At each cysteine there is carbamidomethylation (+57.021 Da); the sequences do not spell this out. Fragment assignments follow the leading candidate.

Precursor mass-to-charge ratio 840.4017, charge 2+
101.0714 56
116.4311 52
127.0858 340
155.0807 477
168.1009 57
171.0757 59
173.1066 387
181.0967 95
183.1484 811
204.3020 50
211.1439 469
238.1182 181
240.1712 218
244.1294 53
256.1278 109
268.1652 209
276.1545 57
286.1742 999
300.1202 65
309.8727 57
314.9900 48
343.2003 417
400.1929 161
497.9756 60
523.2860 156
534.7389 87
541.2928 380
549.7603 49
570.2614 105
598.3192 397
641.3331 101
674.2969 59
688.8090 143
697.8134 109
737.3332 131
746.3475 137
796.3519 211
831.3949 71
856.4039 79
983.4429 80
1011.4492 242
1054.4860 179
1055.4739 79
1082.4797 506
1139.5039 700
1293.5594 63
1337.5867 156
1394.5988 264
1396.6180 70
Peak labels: 1082.4797: y8 | 155.0807: b2 | 598.3192: b6 | 127.0858: a2 | 831.3949: parent-H2O++
Peptide: GPKVSESDM(+15.99)LFYYK (low, 60%)

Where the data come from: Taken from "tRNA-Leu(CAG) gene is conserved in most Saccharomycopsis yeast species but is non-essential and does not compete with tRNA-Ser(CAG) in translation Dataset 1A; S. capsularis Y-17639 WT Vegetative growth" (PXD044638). Sample: Saccharomycopsis capsularis. Cells scraped from plates, lysed and digested with LysC/trypsin using Preomics iST kit, with or without iST column fractionation; C18 nanoLC (60 or 180 min gradient) on Q Exactive, data-dependent top-12 HCD. Recorded for this sample: strain: NRRL Y-17639; genotype: wild type; material: cells; medium: YPD agar; time: vegetative growth, 3 days. Enzyme used for proteolysis: trypsin. Measured on Q Exactive. Where isotope peaks gave a fragment's charge, it was converted to its singly charged m/z.